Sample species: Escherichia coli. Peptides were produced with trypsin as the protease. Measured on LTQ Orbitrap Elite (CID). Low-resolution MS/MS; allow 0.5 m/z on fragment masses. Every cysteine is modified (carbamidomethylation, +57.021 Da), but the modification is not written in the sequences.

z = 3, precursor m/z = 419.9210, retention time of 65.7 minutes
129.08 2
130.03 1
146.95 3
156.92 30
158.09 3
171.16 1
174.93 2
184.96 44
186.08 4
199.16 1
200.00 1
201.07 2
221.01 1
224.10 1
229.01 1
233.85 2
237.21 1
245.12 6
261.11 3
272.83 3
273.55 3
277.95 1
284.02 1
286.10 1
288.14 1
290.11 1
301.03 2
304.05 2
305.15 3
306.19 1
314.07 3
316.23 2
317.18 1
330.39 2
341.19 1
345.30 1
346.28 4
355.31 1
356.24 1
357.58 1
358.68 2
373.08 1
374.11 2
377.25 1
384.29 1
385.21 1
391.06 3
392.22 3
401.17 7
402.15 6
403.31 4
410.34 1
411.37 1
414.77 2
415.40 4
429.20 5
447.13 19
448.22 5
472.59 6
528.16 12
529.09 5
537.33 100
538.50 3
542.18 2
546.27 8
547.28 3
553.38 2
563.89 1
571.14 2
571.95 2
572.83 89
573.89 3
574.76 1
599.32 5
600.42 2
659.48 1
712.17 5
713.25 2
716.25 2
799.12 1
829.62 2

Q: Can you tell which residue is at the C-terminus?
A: K = lysine.

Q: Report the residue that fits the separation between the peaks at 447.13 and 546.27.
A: The gap equals 99.14 and corresponds to valine (V), which has a residue mass of 99.07.

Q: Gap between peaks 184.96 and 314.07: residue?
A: The step is 129.11; glutamate (E) has residue mass 129.04 and matches it.

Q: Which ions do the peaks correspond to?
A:
146.95: y1
156.92: a2
184.96: b2
314.07: b3
346.28: y3
415.40: y8++
447.13: y4
448.22: y4 isotope
528.16: y5-H2O or y10-H2O++
537.33: y10++
542.18: b5
546.27: y5
547.28: y5 isotope
572.83: y11++
599.32: b6
600.42: b6 isotope
712.17: b7
713.25: b7 isotope

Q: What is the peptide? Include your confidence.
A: IAEDLGLVTAKK
How sure: 99%

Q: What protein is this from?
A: tRNA-specific 2-thiouridylase MnmA (mnmA, Q8X735), residues 181 to 192.

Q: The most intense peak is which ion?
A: m/z: 537.33 | Ion: y10++ | Description: the last 10 residues (EDLGLVTAKK), charge 2+

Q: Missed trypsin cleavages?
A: After K11; 1 in total.

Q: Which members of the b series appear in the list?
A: b2, b3, b5, b6 and b7.